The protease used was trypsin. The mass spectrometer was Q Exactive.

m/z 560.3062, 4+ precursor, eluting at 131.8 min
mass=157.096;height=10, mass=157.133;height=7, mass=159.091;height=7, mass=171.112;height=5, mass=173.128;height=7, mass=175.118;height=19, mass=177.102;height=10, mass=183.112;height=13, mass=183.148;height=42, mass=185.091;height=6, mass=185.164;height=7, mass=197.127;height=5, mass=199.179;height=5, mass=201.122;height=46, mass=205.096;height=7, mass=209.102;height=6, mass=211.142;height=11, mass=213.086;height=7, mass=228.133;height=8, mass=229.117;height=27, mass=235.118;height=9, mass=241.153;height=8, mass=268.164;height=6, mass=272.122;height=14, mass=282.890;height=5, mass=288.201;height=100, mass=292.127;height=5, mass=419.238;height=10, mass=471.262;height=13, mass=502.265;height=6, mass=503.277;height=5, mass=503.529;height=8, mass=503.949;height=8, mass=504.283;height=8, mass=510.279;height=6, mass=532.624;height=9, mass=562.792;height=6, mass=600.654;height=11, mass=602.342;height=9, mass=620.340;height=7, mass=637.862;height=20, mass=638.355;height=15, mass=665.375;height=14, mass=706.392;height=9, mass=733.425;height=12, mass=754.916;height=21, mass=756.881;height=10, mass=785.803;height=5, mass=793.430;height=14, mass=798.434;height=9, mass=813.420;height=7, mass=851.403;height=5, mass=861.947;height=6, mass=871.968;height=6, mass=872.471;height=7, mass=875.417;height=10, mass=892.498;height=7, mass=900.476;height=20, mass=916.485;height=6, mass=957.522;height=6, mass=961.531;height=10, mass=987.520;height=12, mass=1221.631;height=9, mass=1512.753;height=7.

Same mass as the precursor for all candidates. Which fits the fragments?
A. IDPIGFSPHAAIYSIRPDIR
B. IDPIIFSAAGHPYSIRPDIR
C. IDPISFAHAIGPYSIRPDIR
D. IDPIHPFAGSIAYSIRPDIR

A - IDPIGFSPHAAIYSIRPDIR.

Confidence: 99%
Assigned peaks: y(2) 288.20; a(2) 201.12; internal PI-CO 183.15; b(2) 229.12; y(13)++ 754.92; y(11)++ 637.86; y(16)++ 900.48; y(1) 175.12; y(12)+++ 471.26; y(16)+++ 600.65; internal PI 211.14; internal SP-CO 157.10; internal GF-CO 177.10; y(12)++ 706.39; y(14)+++ 532.62; y(14)++ 798.43; internal PH 235.12; y(10)++ 602.34; y(18)++++ iso1 503.53; y(15)++ iso1 872.47; internal DP 213.09; internal GF 205.10; internal PIG 268.16; y(15)++ 871.97; internal PIGFS 502.27; y(8)++ 510.28; internal SP 185.09; internal HA 209.10; internal GFS 292.13; internal IG 171.11; y(18)++++ 503.28